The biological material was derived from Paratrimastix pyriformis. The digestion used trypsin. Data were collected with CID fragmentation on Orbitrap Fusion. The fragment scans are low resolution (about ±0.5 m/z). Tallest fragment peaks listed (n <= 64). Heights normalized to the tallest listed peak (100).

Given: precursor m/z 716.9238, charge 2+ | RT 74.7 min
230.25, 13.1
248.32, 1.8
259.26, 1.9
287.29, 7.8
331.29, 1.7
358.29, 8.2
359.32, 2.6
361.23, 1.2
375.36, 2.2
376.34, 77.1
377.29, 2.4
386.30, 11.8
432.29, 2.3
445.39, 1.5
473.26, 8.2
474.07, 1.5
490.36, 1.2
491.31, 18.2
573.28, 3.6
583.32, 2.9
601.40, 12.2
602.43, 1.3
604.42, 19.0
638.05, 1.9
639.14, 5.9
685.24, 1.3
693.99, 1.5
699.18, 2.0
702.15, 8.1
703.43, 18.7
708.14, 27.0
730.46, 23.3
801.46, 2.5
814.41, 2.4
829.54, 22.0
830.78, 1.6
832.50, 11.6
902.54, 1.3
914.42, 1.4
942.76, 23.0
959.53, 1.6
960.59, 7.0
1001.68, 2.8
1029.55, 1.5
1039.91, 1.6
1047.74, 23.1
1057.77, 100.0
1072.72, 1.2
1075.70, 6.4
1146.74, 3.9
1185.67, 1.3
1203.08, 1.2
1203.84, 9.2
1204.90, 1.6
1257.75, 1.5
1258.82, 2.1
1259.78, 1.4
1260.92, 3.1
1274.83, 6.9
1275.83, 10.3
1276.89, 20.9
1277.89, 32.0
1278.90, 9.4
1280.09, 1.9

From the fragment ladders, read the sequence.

The neutral mass of the precursor (m/z 716.9238, 2+) is 1431.833 Da.

The y ladder begins at 19.018 (water plus a proton) and is read from the C-terminus:
y1 376.34: +357.32 = K(+229.16)
y2 491.31: +114.97 = D
y3 604.42: +113.11 = L/I
y4 703.43: +99.01 = V
y5 832.50: +129.07 = E
y6 960.59: +128.09 = Q
y7 1047.74: +87.15 = S
y8 1146.74: +99.00 = V
MH+ - last y ion: 286.10 = G with the terminal +229.16

Start at 1.007 (a proton) and follow the b series from the N-terminus:
b1 287.29: +286.28 = G with the terminal +229.16
b2 386.30: +99.01 = V
b3 473.26: +86.96 = S
b4 601.40: +128.14 = Q
b5 730.46: +129.06 = E
b6 829.54: +99.08 = V
b8 1057.77: +228.23 = possibly D + L/I, or E + V, or M + P, or N + N (order not shown)
From the end of the b ladder to the whole peptide (MH+, less water): 357.06 = K(+229.16)

Record: peptide [TMT6plex]-GVSQEVIDK[TMT6plex], matched; mass 1431.834 Da, calculated. The mass differences alone cannot distinguish L from I.

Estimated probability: 99%
Annotated peaks:
* 376.34 = y1 +K[TMT6plex]
* 491.31 = y2 +D
* 604.42 = y3 +I
* 703.43 = y4 +V
* 832.50 = y5 +E
* 960.59 = y6 +Q
* 1047.74 = y7 +S
* 1146.74 = y8 +V
* 287.29 = b1 +[TMT6plex]-G
* 386.30 = b2 +V
* 473.26 = b3 +S
* 601.40 = b4 +Q
* 730.46 = b5 +E
* 829.54 = b6 +V
* 1057.77 = b8 +ID
* 814.41 = y5-H2O
* 583.32 = b4-H2O
* 801.46 = a6
* 358.29 = a2 or y1-H2O
* 708.14 = precursor-H2O^2
* 377.29 = y1 iso1
* 474.07 = b3 iso1
* 602.43 = b4 iso1